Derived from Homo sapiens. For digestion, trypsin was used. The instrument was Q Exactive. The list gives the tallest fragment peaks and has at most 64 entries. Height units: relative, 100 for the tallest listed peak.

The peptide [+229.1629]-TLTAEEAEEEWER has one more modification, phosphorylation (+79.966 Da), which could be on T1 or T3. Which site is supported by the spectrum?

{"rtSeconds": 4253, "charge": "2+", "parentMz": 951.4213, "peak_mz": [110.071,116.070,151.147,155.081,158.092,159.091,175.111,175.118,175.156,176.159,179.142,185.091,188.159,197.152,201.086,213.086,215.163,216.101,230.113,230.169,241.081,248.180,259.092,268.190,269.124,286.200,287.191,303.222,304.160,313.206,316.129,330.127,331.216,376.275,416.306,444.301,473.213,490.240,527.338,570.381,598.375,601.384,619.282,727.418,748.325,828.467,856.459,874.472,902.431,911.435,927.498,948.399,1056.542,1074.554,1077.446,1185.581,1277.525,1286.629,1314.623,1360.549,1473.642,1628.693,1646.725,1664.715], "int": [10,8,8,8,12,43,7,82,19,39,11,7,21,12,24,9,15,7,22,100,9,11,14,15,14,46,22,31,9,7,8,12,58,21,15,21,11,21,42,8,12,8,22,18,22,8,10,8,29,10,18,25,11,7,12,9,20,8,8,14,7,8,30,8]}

Modified at T3: [+229.1629]-TLT[+79.9663]AEEAEEEWER. It is T3, and not T1, that fits b1 at 331.216 and b2 at 444.301.

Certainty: 0.99
Fragment ions: {"230.169": "tag ion", "175.118": "y1", "331.216": "b1", "159.091": "W immonium", "527.338": "b3-H3PO4", "303.222": "a1", "902.431": "precursor-H3PO4++", "948.399": "y7", "201.086": "AE internal", "619.282": "y4", "748.325": "y5", "444.301": "b2", "490.240": "y3", "1277.525": "y10", "927.498": "b7-H3PO4", "727.418": "b5-H3PO4", "416.306": "a2", "259.092": "EE internal", "158.092": "y1-NH3", "598.375": "b4-H3PO4", "1077.446": "y8", "330.127": "AEE internal", "473.213": "y3-NH3", "1056.542": "b8-H3PO4", "856.459": "b6-H3PO4", "1185.581": "b9-H3PO4", "241.081": "EE-H2O internal", "304.160": "y2", "1314.623": "b10-H3PO4", "316.129": "EW internal", "1473.642": "y12-H3PO4"}